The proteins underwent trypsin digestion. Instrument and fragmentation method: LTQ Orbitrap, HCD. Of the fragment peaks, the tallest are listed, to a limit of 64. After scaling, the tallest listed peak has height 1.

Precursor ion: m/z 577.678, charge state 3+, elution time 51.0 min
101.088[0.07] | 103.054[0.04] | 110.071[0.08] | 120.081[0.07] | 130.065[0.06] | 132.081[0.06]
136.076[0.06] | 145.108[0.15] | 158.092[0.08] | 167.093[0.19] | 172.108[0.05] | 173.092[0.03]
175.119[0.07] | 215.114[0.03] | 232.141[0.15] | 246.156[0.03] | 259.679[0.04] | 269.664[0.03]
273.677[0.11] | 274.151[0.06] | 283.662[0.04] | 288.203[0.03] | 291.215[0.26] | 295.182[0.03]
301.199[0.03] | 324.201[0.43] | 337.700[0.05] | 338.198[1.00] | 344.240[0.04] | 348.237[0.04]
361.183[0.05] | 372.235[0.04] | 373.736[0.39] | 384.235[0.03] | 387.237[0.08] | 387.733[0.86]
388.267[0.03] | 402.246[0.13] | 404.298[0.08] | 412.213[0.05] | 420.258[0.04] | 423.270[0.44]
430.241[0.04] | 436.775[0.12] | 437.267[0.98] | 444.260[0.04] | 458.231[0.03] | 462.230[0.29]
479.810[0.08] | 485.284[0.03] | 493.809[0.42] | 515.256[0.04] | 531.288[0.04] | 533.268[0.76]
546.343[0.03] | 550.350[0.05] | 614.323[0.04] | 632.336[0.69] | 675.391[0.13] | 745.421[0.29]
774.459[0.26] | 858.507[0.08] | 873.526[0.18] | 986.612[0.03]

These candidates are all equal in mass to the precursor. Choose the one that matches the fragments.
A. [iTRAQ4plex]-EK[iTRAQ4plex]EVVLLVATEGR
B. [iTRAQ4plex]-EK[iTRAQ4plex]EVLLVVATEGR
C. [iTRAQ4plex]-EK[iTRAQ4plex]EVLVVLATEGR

A, sequence [iTRAQ4plex]-EK[iTRAQ4plex]EVVLLVATEGR.

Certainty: confident
Peak labels: 145.108 is intact tag, 158.092 is y1-NH3, 173.092 is internal-AT, 175.119 is y1, 215.114 is y2-NH3, 232.141 is y2, 246.156 is a1, 273.677 is b2²⁺, 274.151 is b1, 338.198 is b3²⁺, 361.183 is y3, 384.235 is internal-K[iTRAQ4plex]E-H2O, 387.733 is b4²⁺, 402.246 is internal-K[iTRAQ4plex]E, 437.267 is b5²⁺, 462.230 is y4, 493.809 is b6²⁺, 515.256 is y5-H2O, 533.268 is y5, 546.343 is b2, 550.350 is b7²⁺, 614.323 is y6-H2O, 632.336 is y6, 675.391 is b3, 745.421 is y7, 774.459 is b4, 858.507 is y8, 873.526 is b5, 986.612 is b6